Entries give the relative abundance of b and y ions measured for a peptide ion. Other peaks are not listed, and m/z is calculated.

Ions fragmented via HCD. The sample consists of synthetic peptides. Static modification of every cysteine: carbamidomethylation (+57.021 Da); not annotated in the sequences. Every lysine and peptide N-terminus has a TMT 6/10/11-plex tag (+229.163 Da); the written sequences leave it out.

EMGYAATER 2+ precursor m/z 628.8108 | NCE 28
175.119 | 100 y1,
304.162 | 8 y2,
359.213 | 39 b1,
476.246 | 10 y4,
490.253 | 18 b2,
547.283 | 19 y5,
710.347 | 30 y6,
767.368 | 16 y7,
781.375 | 37 b5,
852.412 | 36 b6,
898.409 | 42 y8,
953.460 | 21 b7,
1082.503 | 49 b8

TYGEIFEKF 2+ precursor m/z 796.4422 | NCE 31
331.218 | 68 b1,
494.281 | 38 b2,
523.344 | 72 y2,
551.303 | 18 b3,
652.387 | 45 y3,
680.345 | 84 b4,
713.903 | 100 b8++,
793.429 | 62 b5,
799.455 | 68 y4,
912.539 | 37 y5,
940.498 | 27 b6,
1041.582 | 16 y6,
1069.540 | 42 b7,
1098.603 | 42 y7,
1261.667 | 47 y8

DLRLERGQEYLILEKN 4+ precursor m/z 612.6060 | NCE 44
133.061 | 7 y1,
307.695 | 5 b3++,
338.208 | 2 b6+++,
345.197 | 100 b1,
399.902 | 4 b8+++,
428.758 | 6 b5++,
442.916 | 40 b9+++,
458.281 | 5 b2,
490.319 | 33 y2,
497.270 | 23 b10+++,
506.809 | 4 b6++,
534.965 | 8 b11+++,
535.319 | 15 b7++,
572.660 | 2 b12+++,
574.319 | 2 y12+++,
599.349 | 6 b8++,
619.361 | 26 y3,
663.870 | 40 b9++,
701.742 | 2 y15+++,
732.445 | 25 y4,
745.402 | 23 b10++,
801.944 | 11 b11++,
845.529 | 6 y5,
856.509 | 2 b5,
858.486 | 4 b12++

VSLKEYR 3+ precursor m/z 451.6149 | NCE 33
175.119 | 17 y1,
329.239 | 4 b1,
338.182 | 61 y2,
416.271 | 4 b2,
443.810 | 23 b4++,
469.287 | 1 y5++,
508.331 | 100 b5++,
512.803 | 8 y6++,
529.355 | 1 b3,
589.863 | 12 b6++

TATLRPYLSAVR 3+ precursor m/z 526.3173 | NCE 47
175.119 | 100 y1,
274.187 | 5 y2,
331.218 | 27 b1,
345.224 | 7 y3,
386.748 | 11 b5++,
402.255 | 49 b2,
432.257 | 22 y4,
435.274 | 2 b6++,
481.283 | 2 y8++,
503.303 | 78 b3,
516.806 | 13 b7++,
537.825 | 3 y9++,
545.341 | 23 y5,
573.348 | 8 b8++,
616.387 | 15 b4,
616.864 | 15 b9++,
623.867 | 2 y11++,
652.382 | 4 b10++,
701.916 | 2 b11++,
708.404 | 16 y6,
805.457 | 51 y7,
1145.688 | 2 b8

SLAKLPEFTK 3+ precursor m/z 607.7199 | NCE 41
317.202 | 33 b1,
376.276 | 32 y1,
425.747 | 2 y5++,
429.794 | 63 b4++,
430.286 | 50 b2,
477.323 | 26 y2,
486.336 | 31 b5++,
501.323 | 29 b3,
534.863 | 2 b6++,
599.384 | 22 b7++,
624.392 | 37 y3,
660.918 | 3 y7++,
672.918 | 6 b8++,
696.437 | 5 y8++,
723.442 | 3 b9++,
752.979 | 6 y9++,
753.434 | 13 y4,
850.487 | 100 y5,
858.581 | 14 b4,
963.571 | 21 y6,
971.665 | 6 b5